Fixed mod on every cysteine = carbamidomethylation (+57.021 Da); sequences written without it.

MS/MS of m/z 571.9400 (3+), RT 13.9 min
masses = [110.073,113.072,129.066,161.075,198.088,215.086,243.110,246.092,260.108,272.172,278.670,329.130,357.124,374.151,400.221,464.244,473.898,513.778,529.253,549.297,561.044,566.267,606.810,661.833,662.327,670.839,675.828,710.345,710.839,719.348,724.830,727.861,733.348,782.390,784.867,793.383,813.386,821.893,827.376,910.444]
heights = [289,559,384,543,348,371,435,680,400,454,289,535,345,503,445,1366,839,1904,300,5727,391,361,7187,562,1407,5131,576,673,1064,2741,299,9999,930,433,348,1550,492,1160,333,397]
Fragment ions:
129.066: b2
243.110: int(NQ)
246.092: int(MN)
260.108: b3
272.172: y2
278.670: y4++
357.124: b4-NH3
374.151: b4
464.244: y7++
513.778: y8++
529.253: y13+++
549.297: y9++
566.267: precursor-NH3+++
606.810: y10++
661.833: y11-H2O++
662.327: y11-NH3++
670.839: y11++
719.348: y12-NH3++
727.861: y12++
782.390: y6-NH3
784.867: y13-NH3++
793.383: y13++
813.386: y14-NH3++
821.893: y14++
Best candidate: AGMNQDAVQNERQPR, high, 99%
Mods: none
Elemental formula: C67H112N26O25S
Monoisotopic mass: 1712.8013 Da
Protein's organism: Homo sapiens
Residues the ladder does not order: Q9-E11, R12-Q13, P14-R15

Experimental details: Origin (species): Homo sapiens. Fragmentation was carried out by HCD.